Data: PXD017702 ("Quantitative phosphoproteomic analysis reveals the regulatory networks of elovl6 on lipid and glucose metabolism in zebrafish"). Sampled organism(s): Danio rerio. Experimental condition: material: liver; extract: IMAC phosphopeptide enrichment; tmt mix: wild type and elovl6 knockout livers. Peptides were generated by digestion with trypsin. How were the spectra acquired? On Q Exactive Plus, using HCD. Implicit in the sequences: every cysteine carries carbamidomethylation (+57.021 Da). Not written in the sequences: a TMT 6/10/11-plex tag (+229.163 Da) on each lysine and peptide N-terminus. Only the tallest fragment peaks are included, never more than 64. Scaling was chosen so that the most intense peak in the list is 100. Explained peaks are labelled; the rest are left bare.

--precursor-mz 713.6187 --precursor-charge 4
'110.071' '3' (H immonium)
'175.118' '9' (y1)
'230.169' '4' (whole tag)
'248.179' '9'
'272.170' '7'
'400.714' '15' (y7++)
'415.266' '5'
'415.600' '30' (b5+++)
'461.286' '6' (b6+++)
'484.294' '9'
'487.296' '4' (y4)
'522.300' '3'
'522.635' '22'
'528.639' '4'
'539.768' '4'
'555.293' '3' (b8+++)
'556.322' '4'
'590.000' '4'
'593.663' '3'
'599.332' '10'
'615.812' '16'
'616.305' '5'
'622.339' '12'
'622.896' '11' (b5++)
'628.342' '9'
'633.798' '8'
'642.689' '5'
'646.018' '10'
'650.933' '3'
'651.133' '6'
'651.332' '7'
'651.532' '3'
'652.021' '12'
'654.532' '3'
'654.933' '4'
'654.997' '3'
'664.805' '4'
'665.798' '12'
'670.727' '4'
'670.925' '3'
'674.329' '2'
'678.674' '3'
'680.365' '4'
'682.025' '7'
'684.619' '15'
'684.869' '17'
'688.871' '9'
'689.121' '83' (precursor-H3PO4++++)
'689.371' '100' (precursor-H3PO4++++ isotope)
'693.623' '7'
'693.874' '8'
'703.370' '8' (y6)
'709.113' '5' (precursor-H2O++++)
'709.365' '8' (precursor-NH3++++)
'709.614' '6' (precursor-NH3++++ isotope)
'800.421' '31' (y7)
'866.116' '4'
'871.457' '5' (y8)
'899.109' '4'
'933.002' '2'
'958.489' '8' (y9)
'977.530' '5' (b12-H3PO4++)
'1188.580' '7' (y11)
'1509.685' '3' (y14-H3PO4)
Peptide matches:
* KGQKDHS[Phospho]DTESAPSENVVR [95%]
Theoretical neutral mass: 2850.4482 Da
Intensity explained: 55%
Bond coverage: 9 of 18
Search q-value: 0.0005
Protein match: [histone H3]-trimethyl-L-lysine(27) demethylase (kdm6a, F1Q597)
Protein's organism: Danio rerio
Neutral mass: 2850.446 Da
Stretches of unproven order: K1-D5, S7-D8, T9-E10, S14-E15, N16-V18